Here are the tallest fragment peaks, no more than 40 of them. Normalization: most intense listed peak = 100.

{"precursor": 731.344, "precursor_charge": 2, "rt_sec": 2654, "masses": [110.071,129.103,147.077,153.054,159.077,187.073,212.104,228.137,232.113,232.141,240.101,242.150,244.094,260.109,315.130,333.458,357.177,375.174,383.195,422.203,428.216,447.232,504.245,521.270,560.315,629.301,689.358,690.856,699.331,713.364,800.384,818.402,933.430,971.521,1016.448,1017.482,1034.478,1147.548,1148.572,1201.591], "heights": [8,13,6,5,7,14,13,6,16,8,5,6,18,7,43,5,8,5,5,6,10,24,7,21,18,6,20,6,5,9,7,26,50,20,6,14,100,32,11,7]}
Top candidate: ADQLTDEELSQGR (confidence 0.99)
PTMs: none | Elemental formula: C58H96N18O26 | Intensity explained: 58% | Bonds covered: 9 of 12 | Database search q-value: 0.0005 | Source protein: NAD-dependent malic enzyme, mitochondrial isoform X1 (me2, A0AC58JIG3) | Residues: 498-510 | Protein's organism: Danio rerio
Fragment annotation:
1034.478 y9
933.430 y8
315.130 b3
818.402 y7
447.232 y4
689.358 y6
244.094 internal DQ
560.315 y5
187.073 b2
428.216 b4
357.177 internal DQL
232.141 y2
159.077 a2
242.150 internal QL

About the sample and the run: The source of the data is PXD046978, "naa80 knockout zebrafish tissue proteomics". This sample is of Danio rerio origin. Conditions of this sample: material: gut; genotype: wild type. Digestion of the proteins employed trypsin. Mass spectrometer Orbitrap Exploris 480, fragmentation HCD.